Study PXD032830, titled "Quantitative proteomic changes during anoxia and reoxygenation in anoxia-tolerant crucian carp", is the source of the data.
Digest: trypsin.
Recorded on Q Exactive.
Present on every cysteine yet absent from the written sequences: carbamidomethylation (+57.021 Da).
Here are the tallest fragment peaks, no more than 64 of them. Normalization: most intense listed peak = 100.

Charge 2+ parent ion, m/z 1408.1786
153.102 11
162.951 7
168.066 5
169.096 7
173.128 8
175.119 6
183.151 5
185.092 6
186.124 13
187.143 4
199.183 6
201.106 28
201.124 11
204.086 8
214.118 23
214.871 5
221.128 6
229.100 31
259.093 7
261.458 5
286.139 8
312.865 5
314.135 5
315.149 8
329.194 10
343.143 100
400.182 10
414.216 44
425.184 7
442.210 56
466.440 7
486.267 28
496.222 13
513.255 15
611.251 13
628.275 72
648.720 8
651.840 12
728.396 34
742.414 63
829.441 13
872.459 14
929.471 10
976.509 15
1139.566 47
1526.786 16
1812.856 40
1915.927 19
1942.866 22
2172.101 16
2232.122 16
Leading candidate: TLRDIETFYNTTVEEMPMNVADLI, probability 90%
PTMs: none
Chemical formula: C123H195N29O42S2
Calculated monoisotopic mass: 2814.3456 Da
Mass error: -1.0 ppm
Explained intensity: 47%
Bond coverage: 7 of 23
Precursor neutral mass: 2814.343 Da
Residues whose order the peaks leave open: T1-D4, I5-E6, N10-E15, P17-I24
Fragment ions: int(PMN) at 343.143; int(PMNVAD) at 628.275; int(PMNV) at 442.210; b9 at 1139.566; b15 at 1812.856; b6 at 728.396; b4 at 486.267; b8 at 976.509; y8 at 872.459; b7 at 829.441; int(NVAD) at 400.182; int(VAD) at 286.139; int(FYN) at 425.184; a2 at 187.143